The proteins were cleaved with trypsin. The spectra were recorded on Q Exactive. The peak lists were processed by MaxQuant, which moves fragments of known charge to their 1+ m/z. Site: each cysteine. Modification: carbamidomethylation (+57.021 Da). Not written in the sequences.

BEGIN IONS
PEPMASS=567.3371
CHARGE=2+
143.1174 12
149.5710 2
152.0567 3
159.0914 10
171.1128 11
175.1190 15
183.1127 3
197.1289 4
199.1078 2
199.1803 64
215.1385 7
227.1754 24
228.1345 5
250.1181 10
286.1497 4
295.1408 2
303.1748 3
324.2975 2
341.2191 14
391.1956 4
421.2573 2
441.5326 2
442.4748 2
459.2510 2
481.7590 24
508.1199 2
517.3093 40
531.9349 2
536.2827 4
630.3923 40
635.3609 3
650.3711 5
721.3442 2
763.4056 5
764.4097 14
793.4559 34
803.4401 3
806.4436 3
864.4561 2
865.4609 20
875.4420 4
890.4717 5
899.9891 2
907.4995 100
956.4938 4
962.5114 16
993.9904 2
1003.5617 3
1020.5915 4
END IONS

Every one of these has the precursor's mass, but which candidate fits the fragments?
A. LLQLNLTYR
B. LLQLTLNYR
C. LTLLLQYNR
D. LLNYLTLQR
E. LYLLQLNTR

Pick D, LLNYLTLQR.

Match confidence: firm, 99%
Peak identities:
907.4995	y7
199.1803	a2
630.3923	y5
517.3093	y4
793.4559	y6
227.1754	b2
175.1190	y1
341.2191	b3
215.1385	internal LT
890.4717	y7-NH3
228.1345	internal LN
197.1289	internal LT-H2O
391.1956	internal LNY
286.1497	y2-NH3
1020.5915	y8
1003.5617	y8-NH3
303.1748	y2